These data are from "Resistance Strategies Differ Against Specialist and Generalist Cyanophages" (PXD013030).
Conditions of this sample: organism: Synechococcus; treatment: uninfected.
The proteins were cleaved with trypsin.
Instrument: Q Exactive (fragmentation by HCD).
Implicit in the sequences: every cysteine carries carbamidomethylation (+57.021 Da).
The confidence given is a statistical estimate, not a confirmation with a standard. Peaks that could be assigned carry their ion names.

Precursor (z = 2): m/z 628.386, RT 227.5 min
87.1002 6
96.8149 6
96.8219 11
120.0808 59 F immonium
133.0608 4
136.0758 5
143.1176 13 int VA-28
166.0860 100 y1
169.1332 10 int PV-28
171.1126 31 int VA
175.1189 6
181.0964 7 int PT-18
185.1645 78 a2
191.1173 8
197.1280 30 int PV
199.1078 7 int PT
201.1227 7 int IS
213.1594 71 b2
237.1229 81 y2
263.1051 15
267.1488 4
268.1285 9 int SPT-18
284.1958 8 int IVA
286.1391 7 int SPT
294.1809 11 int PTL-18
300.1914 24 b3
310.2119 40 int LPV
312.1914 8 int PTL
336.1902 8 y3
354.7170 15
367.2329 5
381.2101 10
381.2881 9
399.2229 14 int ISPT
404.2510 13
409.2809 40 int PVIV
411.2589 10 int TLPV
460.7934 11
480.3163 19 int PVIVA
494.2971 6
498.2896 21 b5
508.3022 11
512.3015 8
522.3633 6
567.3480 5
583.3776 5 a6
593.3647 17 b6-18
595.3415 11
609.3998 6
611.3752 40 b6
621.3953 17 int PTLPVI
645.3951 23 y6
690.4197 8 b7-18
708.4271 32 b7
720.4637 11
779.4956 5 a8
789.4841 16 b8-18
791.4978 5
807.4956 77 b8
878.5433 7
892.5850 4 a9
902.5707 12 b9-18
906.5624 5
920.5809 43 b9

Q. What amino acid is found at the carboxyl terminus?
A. Phenylalanine [F].

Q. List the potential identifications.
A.
1. VISPTLPVIVAF (confident, 99%)

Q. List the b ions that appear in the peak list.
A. b2, b3, b5, b6, b7, b8 and b9.